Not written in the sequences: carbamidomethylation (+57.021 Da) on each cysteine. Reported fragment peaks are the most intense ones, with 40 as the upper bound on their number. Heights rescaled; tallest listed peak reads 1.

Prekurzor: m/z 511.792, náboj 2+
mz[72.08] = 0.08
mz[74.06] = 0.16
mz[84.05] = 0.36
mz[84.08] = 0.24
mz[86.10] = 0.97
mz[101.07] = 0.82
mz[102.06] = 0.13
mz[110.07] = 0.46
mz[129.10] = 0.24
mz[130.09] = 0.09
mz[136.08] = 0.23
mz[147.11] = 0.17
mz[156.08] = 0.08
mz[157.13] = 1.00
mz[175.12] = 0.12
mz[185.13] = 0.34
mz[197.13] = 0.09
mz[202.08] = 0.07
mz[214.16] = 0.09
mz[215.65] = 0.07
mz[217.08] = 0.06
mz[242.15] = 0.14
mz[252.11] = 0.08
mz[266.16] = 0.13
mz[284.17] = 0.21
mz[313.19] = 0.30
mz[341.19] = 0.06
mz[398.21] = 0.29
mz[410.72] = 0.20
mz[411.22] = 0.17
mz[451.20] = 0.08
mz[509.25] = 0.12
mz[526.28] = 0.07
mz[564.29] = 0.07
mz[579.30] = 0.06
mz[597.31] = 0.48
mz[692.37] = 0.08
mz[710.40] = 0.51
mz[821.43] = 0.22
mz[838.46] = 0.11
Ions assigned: 147.11: y1, 284.17: y2, 341.19: y3, 398.21: y4, 526.28: y5, 597.31: y6, 710.40: y7, 838.46: y8, 185.13: b2, 313.19: b3, 129.10: y1-H2O, 130.09: y1-NH3, 266.16: y2-H2O, 509.25: y5-NH3, 821.43: y8-NH3, 411.22: y8-NH3^2+, 157.13: a2, 214.16: internal-LQ-CO, 242.15: internal-LQ, 252.11: internal-GGH, 84.05: immonium Q-NH3, 84.08: immonium K-NH3, 86.10: immonium L/I, 101.07: immonium Q, 110.07: immonium H
Proposed peptide: ALQLAQGGHK
Probability: 99%
Next best: none close
Modifications: none; Theoretical neutral mass: 1021.5669 Da; Bonds covered: 8 of 9; Measured neutral mass: 1021.569 Da; Cleavage: one end was not made by the enzyme

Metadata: The digestion used trypsin. Peptides were fragmented with HCD and the spectra were recorded on Q Exactive.